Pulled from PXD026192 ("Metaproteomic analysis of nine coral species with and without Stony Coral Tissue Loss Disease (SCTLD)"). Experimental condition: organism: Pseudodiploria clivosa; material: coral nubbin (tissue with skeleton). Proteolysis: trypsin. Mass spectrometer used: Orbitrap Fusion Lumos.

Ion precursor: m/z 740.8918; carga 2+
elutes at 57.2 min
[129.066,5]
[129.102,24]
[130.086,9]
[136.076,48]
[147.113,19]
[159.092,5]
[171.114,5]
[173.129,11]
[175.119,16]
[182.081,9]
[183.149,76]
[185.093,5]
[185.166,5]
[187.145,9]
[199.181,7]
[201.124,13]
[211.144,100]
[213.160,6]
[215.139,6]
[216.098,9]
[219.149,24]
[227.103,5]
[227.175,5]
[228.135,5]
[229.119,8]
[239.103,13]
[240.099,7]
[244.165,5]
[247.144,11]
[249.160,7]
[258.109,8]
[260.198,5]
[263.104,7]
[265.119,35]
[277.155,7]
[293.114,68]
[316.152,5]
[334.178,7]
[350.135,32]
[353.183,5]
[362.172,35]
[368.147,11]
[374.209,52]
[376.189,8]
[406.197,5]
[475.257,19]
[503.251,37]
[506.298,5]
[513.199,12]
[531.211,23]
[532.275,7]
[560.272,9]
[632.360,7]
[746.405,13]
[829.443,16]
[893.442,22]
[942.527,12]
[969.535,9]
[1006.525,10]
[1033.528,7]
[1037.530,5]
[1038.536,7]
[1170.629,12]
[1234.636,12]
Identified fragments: b3 (362.172), y1-H2O (129.102), a2 (219.149), y8 (893.442), y1 (147.113), b4 (475.257), y8-CH4SO (829.443), y7 (746.405), y9-CH4SO (942.527), y11 (1234.636), b2 (247.144), y9 (1006.525), y1-NH3 (130.086), a3 (334.178), y6 (632.360), y2 (260.198)
Potential peptides:
  VFDLLM[+15.9949]NGSDLIK, probability 99%
Mods: oxidation on M6 | Formula: C66H109N15O21S | Theoretical neutral mass: 1479.7643 Da | Error: +3.2 ppm | Share of listed intensity explained: 24% | Bonds covered: 8 of 12 | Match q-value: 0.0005 | Observed mass: 1479.769 Da